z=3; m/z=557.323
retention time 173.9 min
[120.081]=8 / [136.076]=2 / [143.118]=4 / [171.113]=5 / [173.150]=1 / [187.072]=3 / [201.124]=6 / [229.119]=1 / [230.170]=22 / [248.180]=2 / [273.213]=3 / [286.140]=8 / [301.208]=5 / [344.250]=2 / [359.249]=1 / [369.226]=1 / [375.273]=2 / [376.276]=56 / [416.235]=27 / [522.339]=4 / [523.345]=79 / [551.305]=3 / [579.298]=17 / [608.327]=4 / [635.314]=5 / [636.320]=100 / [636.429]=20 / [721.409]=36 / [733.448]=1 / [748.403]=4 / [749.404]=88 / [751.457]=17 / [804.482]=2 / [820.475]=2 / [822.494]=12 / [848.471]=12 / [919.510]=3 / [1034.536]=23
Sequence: [TMT6plex]-ADYGIVADLFK[TMT6plex] [0.99]
Modifications: a TMT 6/10/11-plex tag on the N-terminus and a TMT 6/10/11-plex tag on K11
Formula: C73[13C]8H126N14[15N]2O21
Calculated mass: 1668.9493 Da
Share of listed intensity explained: 96%
Backbone bonds with an ion: 10 of 10
Source protein: Electron transfer flavoprotein subunit alpha, mitochondrial (ETFA, P13804)
Protein's organism: Homo sapiens
Ions assigned:
[120.081]=8 imm F / [136.076]=2 imm Y / [143.118]=4 int(GI-CO) / [171.113]=5 int(GI) / [173.150]=1 ? / [187.072]=3 int(AD) / [201.124]=6 int(DL-CO) / [229.119]=1 int(DL) / [230.170]=22 whole tag / [248.180]=2 ? / [273.213]=3 a1 / [286.140]=8 int(VAD) / [301.208]=5 b1 / [344.250]=2 ? / [359.249]=1 y1-NH3 / [369.226]=1 ? / [375.273]=2 ? / [376.276]=56 y1 / [416.235]=27 b2 / [522.339]=4 ? / [523.345]=79 y2 / [551.305]=3 a3 / [579.298]=17 b3 / [608.327]=4 a4 / [635.314]=5 ? / [636.320]=100 b4 / [636.429]=20 y3 / [721.409]=36 a5 / [733.448]=1 y4-H2O / [748.403]=4 ? / [749.404]=88 b5 / [751.457]=17 y4 / [804.482]=2 y5-H2O / [820.475]=2 a6 / [822.494]=12 y5 / [848.471]=12 b6 / [919.510]=3 b7 / [1034.536]=23 b8

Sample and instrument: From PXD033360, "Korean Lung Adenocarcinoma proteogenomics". The sample was taken from Homo sapiens. Sample details: material: lung tissue; clinical group: never-smoker lung adenocarcinoma without EGFR or ALK alteration; extract: tryptic peptides, high-pH reversed-phase fraction, global proteome; fraction: 7. Peptides were generated by digestion with trypsin. Instrument used: Q Exactive. Fragmentation used: HCD.